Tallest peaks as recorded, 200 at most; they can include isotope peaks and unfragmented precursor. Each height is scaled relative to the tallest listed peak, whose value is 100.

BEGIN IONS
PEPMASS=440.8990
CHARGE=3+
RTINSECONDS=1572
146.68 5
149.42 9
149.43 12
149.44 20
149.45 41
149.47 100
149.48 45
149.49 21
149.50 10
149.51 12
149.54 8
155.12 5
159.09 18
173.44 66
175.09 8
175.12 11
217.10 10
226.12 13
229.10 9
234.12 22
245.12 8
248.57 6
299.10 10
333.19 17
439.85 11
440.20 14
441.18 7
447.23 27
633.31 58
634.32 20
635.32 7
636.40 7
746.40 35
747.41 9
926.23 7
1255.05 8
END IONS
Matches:
1) NFANKLWNASR	very strong
Mods: none | Elemental formula: C59H89N19O16 | Mass error: +1.3 ppm | Explained intensity: 32% | Bond coverage: 5 of 10 | Protein match: Valine--tRNA ligase (valS, Q180A1) | Taxon: Clostridioides difficile | Measured neutral mass: 1319.675 Da | Residues the ladder does not order: N1-K5, A9-S10
Matched peaks: imm(W) (159.09); y1 (175.12); a2 (234.12); y2-NH3 (245.12); y3 (333.19); y4 (447.23); y5 (633.31); y5 13C (634.32); y5 13C2 (635.32); y6 (746.40)

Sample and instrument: The sample originates from Clostridioides difficile 630. Bait RNAs coupled to adaptor-biotin streptavidin Dynabeads M-270; lysate applied, washed, eluted with LDS sample buffer; LC-MS/MS on Orbitrap Fusion. Sample conditions: strain: 630; material: cell lysate; extract: RNA-bait pull-down eluate (streptavidin beads). Digestion enzyme: trypsin. The fragmentation method was HCD, and the measurements were made on Orbitrap Fusion.